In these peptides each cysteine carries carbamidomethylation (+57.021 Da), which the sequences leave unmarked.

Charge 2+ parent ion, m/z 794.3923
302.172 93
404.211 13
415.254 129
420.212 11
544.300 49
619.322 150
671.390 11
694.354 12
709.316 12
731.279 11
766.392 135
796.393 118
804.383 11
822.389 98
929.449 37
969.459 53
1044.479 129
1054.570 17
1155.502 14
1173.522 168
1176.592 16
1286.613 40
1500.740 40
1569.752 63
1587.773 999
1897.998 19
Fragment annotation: y5 at 619.322; y6 +F at 766.392; y7 +Y at 929.449; y8 +D at 1044.479; y9 +E at 1173.522; y10 +I at 1286.613; y11 +K(+86.04) at 1500.740; b2 +SK(+86.04) at 302.172; b3 +I at 415.254; b4 +E at 544.300; b6 +DY at 822.389; b7 +F at 969.459; y9-H2O at 1155.502; b6-H2O at 804.383; parent at 1587.773
Matches:
- SK(+86.04)IEDYFPEFAR, highly likely, 90%
PTMs: hydroxyisobutyrylation on K2; Elemental formula: C74H106N16O23; Calculated mass: 1586.7617 Da; Mass error: +5.3 ppm; From protein: Guanine nucleotide-binding protein G(s) subunit alpha isoforms XLas (Gnas, Q6R0H7); Residues: 1045-1056; Protein's organism: Mus musculus

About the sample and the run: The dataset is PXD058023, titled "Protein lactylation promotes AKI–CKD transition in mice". Origin (species): Mus musculus. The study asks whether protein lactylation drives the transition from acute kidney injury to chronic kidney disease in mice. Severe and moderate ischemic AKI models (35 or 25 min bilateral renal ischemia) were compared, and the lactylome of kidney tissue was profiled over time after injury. Enzymatic digestion was performed using trypsin. Instrument | timsTOF Pro. The peak lists were processed by MaxQuant, which moves fragments of known charge to their 1+ m/z.